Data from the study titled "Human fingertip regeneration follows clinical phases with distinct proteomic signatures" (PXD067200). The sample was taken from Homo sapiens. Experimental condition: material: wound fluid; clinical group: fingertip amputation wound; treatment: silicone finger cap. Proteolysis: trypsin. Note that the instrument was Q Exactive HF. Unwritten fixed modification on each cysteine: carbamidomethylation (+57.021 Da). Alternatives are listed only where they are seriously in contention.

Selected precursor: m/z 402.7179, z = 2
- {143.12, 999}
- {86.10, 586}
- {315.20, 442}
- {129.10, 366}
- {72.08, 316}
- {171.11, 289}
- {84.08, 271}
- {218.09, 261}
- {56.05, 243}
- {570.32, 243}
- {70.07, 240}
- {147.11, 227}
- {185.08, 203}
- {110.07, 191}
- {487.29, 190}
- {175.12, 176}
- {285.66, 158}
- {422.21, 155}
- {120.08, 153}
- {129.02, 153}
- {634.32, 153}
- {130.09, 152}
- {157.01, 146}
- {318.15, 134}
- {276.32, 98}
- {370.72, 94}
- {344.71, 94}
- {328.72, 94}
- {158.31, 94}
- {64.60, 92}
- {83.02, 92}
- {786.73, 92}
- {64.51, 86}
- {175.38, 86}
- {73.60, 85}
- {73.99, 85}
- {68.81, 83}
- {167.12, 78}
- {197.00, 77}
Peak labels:
147.11,y1 +K
315.20,y3 +PA
487.29,y5 +AT
634.32,y6 +M(ox)
171.11,b2 +GL
318.15,b3 +M(ox)
129.10,y1-H2O
130.09,y1-NH3
570.32,y6-CH4SO
143.12,a2
370.72,p-CH4SO^2
70.07,imm(P)
84.08,imm(K-NH3)
86.10,imm(L/I)
Peptide: GLM(ox)ATPAK
ID confidence: very strong, 98%
Competing matches: none in contention
Molecular formula: C34H61N9O11S
Monoisotopic mass: 803.4211 Da
Precursor error: +0.2 ppm
Backbone bonds with an ion: 4 of 7
Precursor neutral mass: 803.421 Da